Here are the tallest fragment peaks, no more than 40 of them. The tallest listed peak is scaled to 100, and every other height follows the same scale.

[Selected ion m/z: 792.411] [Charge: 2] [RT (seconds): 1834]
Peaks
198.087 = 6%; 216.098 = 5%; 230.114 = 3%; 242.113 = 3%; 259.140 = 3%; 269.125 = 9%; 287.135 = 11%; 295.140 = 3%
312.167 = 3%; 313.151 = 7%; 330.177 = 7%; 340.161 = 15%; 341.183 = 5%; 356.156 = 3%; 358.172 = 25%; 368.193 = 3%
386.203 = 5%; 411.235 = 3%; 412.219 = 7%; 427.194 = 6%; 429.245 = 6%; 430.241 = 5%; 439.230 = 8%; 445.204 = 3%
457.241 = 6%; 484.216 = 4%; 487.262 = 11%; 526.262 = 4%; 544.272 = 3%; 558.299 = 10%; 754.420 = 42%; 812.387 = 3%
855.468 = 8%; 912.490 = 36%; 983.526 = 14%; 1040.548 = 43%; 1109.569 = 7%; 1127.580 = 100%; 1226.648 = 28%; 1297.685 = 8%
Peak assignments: 198.087 (b3-H2O), 216.098 (b3), 230.114 (internal SAA), 259.140 (a4), 269.125 (b4-H2O), 287.135 (b4), 313.151 (internal GPTG), 330.177 (a5), 340.161 (b5-H2O), 358.172 (b5), 429.245 (a6), 430.241 (y4), 439.230 (b6-H2O), 457.241 (b6), 487.262 (y5), 526.262 (b7-H2O), 544.272 (b7), 558.299 (y6), 754.420 (y8), 812.387 (b11-H2O), 855.468 (y9), 912.490 (y10), 983.526 (y11), 1040.548 (y12), 1109.569 (y13-H2O), 1127.580 (y13), 1226.648 (y14), 1297.685 (y15)
Ranking: {"AGSAAVSGAGTPVAGPTGR": "99%"}
PTMs: none
Chemical formula: C65H110N22O24
Bond coverage: 12 of 18
Protein match: SNARE-associated protein Snapin (Snapin, Q9Z266)
Peptide ends: one end was not made by the enzyme
Order not shown by the fragments: A1-S3, P12-V13, P16-R19

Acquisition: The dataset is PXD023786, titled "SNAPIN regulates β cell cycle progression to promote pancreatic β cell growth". Organism of origin: Mus musculus. The study asks how SNAPIN promotes pancreatic beta cell growth. Flag-tagged SNAPIN or an empty vector was expressed in mouse Min6 beta cells and immunoprecipitated with Flag beads in triplicate, and the bound proteins were identified by LC-MS/MS to find SNAPIN-interacting proteins. Sample conditions: strain: Min6; material: pancreatic beta cell line cells; treatment: anti-Flag pull-down; extract: Flag immunoprecipitation eluate. The enzyme used for digestion was trypsin. Acquired on Orbitrap Fusion Lumos with HCD.